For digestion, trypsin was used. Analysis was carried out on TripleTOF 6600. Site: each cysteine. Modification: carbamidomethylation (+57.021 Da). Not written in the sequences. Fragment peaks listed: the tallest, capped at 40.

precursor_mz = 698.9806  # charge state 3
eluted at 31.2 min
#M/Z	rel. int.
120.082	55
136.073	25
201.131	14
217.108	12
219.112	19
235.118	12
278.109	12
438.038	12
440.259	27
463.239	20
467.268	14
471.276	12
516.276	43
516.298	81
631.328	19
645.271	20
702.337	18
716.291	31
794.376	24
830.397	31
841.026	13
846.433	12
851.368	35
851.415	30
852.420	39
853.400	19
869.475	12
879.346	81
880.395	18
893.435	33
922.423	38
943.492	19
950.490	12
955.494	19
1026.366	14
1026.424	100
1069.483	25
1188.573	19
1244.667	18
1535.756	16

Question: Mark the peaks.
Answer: 516.298 y4+ | 631.328 y5+ +D | 794.376 y6+ +Y | 851.415 y7+ +G | 645.271 b5+ | 716.291 b6+ +A | 879.346 b7+ +Y | 1026.424 b8+ +F | 851.368 a7+ | 219.112 internal-FA | 120.082 imm(F)

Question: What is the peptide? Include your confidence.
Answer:
- HYQTDAYFFAGYDPPFR	almost certain

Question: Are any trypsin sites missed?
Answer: Missed sites: 0.

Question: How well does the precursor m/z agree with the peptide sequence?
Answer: The theoretical m/z is 698.9830, which gives an error of -3.4 ppm.

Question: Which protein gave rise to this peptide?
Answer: Uncharacterized protein (T265_03796, A0A075AHB5), residues 226 to 242; it is shared, with other genes numbering 1.